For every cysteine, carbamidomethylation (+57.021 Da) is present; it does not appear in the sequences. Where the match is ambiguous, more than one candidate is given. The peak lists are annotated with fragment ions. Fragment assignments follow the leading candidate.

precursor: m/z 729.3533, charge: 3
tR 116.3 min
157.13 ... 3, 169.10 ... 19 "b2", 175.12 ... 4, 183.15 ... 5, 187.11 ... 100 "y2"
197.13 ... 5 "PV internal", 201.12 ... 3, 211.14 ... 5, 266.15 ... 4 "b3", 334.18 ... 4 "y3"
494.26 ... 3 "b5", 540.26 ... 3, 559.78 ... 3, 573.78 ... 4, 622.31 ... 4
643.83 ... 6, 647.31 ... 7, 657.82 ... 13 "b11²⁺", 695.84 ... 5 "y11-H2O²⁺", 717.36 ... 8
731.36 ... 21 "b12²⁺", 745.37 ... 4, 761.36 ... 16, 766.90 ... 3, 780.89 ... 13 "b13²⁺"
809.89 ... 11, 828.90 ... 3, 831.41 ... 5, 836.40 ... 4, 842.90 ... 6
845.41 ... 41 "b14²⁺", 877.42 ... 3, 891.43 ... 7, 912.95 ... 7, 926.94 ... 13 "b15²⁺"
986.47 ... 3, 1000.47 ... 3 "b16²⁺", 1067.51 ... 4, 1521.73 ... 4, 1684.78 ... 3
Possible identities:
  APPVEHFDRQHFVEYFPA (0.99)
Modified residues: none
Calculated mass: 2185.0381 Da
Intensity explained: 64%
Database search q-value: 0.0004
Source protein: ATP synthase subunit d, mitochondrial (atp-5, Q17763)
Residues: 130-147
Protein's organism: Caenorhabditis elegans
Order taken from the database: A1-P2, V4-E5, H6-H11, P17-A18

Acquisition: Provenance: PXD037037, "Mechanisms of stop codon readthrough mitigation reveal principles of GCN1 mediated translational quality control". The study's record names Caenorhabditis elegans and Homo sapiens. The peptides result from digestion with trypsin. Instrument = Q Exactive HF; fragmentation = HCD.